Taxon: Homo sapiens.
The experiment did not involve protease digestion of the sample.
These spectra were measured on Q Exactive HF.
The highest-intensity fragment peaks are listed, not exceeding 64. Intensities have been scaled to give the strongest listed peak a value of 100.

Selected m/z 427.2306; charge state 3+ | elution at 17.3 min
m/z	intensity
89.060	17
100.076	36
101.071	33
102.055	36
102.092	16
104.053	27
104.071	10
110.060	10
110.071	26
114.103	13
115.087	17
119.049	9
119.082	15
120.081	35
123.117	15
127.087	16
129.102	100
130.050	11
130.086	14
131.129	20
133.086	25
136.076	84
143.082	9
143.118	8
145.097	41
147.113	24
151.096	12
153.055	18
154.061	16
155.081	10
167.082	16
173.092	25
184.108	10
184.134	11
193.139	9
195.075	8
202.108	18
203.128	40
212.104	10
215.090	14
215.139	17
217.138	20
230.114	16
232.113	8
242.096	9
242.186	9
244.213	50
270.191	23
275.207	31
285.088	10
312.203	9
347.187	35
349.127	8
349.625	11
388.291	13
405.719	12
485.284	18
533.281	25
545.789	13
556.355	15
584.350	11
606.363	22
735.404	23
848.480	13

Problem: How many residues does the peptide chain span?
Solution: 11 residues in total.

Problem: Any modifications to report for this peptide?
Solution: No modification to report.

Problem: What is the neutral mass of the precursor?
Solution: 1278.670 Da, obtained as 3 × (m/z − 1.00728).

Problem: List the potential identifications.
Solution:
#1 ATQMLESMIKK (prob. 0.99)

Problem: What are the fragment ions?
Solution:
  101.071 imm. Q
  102.055 imm. E
  104.053 imm. M
  129.102 y1-H2O
  130.086 y1-NH3
  145.097 a2
  147.113 y1
  155.081 b2-H2O
  173.092 b2
  275.207 y2
  388.291 y3
  545.789 y9-NH3^2
  606.363 y5
  735.404 y6

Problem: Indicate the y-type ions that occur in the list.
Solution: y1, y2, y3, y5 and y6.